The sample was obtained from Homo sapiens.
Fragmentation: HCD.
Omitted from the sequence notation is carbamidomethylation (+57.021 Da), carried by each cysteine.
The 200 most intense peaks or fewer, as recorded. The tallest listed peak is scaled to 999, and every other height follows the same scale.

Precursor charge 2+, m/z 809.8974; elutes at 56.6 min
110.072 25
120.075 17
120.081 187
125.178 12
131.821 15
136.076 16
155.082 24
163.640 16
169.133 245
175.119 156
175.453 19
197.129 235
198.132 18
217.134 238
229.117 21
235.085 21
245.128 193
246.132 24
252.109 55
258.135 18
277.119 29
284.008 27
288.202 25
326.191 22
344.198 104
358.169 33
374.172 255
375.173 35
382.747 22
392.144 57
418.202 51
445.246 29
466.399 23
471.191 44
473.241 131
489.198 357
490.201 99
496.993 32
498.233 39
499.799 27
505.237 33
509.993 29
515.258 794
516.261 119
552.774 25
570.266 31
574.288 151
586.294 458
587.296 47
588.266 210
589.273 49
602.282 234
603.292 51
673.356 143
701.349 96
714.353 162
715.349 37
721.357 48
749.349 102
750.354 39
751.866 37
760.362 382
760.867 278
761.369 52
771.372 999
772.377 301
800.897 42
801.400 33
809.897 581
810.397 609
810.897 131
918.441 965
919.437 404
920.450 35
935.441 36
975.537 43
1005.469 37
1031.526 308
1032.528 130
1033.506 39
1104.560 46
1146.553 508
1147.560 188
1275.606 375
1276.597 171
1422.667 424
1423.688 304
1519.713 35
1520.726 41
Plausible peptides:
1) VPFEDLFGQAPGGER [99%]
Calculated mass: 1617.7787 Da
Precursor error: +0.9 ppm
Intensity explained: 88%
Bond coverage: 12 of 14
Protein match: Evolutionarily conserved signaling intermediate in Toll pathway, mitochondrial (ECSIT, Q9BQ95)
Taxon: Homo sapiens
Order taken from the database: G12-E14
Matched peaks:
* 771.372 = y(8)
* 918.441 = y(9)
* 515.258 = y(5)
* 810.397 = prec++ iso1
* 809.897 = prec++
* 1146.553 = y(11)
* 586.294 = y(6)
* 1422.667 = y(13)
* 919.437 = y(9) iso1
* 760.362 = y(14)++
* 1275.606 = y(12)
* 489.198 = PFED internal
* 1031.526 = y(10)
* 772.377 = y(8) iso1
* 760.867 = y(14)++ iso1
* 374.172 = PFE internal
* 169.133 = a(2)
* 217.134 = PF-CO internal
* 197.129 = b(2)
* 602.282 = PFEDL internal
* 588.266 = b(5)
* 245.128 = PF internal
* 1147.560 = y(11) iso1
* 120.081 = imm. F
* 714.353 = y(7)
* 175.119 = y(1)
* 673.356 = a(6)
* 473.241 = b(4)
* 810.897 = prec++ iso2
* 1032.528 = y(10) iso1
* 516.261 = y(5) iso1
* 344.198 = b(3)
* 749.349 = PFEDLF internal
* 490.201 = PFED internal iso1
* 701.349 = b(6)
* 392.144 = FED internal
* 761.369 = y(14)++ iso2
* 418.202 = y(4)
* 589.273 = b(5) iso1
* 587.296 = y(6) iso1
* 800.897 = prec-H2O++
* 1520.726 = y(14) iso1
* 498.233 = y(5)-NH3
* 750.354 = PFEDLF internal iso1
* 1033.506 = b(9)
* 1519.713 = y(14)
* 375.173 = PFE internal iso1
* 801.400 = prec-H2O++ iso1
* 277.119 = FE internal
* 445.246 = a(4)
* 155.082 = PG internal
* 246.132 = PF internal iso1
* 326.191 = b(3)-H2O
* 229.117 = DL internal
* 198.132 = b(2) iso1